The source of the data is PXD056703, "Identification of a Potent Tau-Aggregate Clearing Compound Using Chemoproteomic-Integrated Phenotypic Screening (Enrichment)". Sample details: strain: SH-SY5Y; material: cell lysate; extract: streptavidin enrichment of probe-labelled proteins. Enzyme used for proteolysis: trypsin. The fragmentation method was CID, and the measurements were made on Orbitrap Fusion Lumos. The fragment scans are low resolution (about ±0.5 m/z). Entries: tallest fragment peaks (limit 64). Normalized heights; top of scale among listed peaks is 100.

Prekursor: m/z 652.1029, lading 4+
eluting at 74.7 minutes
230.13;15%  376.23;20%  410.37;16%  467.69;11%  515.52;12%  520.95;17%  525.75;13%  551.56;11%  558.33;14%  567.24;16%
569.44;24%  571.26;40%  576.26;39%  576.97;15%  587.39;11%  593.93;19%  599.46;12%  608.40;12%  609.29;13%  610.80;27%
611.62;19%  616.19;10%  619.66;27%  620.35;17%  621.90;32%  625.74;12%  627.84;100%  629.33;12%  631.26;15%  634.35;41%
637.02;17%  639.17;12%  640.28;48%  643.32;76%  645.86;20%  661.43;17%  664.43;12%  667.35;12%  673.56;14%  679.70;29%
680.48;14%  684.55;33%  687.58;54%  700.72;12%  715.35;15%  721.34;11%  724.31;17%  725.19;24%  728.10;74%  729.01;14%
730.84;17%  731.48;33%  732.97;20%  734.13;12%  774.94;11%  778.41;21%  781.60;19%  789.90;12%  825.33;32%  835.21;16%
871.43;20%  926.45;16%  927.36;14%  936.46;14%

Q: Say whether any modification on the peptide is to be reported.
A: Yes. Reportable: a TMT 6/10/11-plex tag on K16.

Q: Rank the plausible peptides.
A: {"SQHQEDPNNTSLLTNK(tmt)PALLR": "99%"}

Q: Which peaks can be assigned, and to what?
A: [(525.75, "b9 2+"), (569.44, "y5"), (576.26, "b10 2+"), (619.66, "b11 2+"), (627.84, "y15 3+ or y9 2+"), (684.55, "y10 2+"), (725.19, "b6"), (728.10, "y11 2+"), (732.97, "b13 2+"), (778.41, "y12 2+"), (926.45, "y6"), (936.46, "b8")]